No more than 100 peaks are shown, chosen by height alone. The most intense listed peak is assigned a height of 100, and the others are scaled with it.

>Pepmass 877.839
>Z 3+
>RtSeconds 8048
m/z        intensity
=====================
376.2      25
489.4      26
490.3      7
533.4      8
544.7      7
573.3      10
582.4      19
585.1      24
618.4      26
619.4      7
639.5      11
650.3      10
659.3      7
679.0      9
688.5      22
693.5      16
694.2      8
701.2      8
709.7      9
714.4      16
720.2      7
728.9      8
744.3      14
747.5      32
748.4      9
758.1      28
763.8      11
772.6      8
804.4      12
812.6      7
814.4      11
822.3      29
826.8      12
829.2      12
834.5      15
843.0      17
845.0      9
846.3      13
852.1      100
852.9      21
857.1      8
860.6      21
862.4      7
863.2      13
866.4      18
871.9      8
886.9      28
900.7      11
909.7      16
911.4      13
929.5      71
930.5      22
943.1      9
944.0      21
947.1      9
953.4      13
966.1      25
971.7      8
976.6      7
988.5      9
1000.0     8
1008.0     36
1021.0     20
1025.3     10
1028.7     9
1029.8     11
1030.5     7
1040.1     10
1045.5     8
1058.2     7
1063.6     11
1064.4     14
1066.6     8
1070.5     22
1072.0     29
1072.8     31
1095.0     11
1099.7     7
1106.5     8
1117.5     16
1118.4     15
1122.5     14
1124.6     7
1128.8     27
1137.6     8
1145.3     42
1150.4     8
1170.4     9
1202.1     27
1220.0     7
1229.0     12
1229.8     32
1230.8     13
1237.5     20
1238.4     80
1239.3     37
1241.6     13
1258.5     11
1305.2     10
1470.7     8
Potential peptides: {"[+229.1629]-LTEQLDVK[+229.1629]EEQIEELK[+229.1629]": "confident"}
Modifications: a TMT 6/10/11-plex tag on the N-terminus, a TMT 6/10/11-plex tag on K8 and a TMT 6/10/11-plex tag on K16
Molecular formula: C108[13C]12H202N23[15N]3O38
Calculated monoisotopic mass: 2630.4987 Da
Bond coverage: 14 of 15
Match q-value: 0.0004
Neutral mass: 2630.495 Da
Assigned peaks: y1+ 376.2 | y2+ 489.4 | y2+ isotope 490.3 | b3+ 573.3 | y3+ 618.4 | y3+ isotope 619.4 | b8++ 693.5 | y4+ 747.5 | y4+ isotope 748.4 | b9++ 758.1 | b5+ 814.4 | y10++ 852.1 | y5+ 860.6 | p-H2O+++ 871.9 | y11++ 909.7 | b6+ 929.5 | b6+ isotope 930.5 | b12++ 943.1 | y12++ 966.1 | y6+ 988.5 | b13++ 1008.0 | b7+ 1028.7 | b14++ 1072.0 | y7-H2O+ 1099.7 | y7+ 1117.5 | b15++ 1128.8 | y15++ 1145.3

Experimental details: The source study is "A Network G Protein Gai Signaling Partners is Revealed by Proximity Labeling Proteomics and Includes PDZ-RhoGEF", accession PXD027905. Source species: Homo sapiens. The digestion used trypsin. MS/MS on Orbitrap Fusion, fragmentation by CID. Low-resolution MS/MS; allow 0.5 m/z on fragment masses.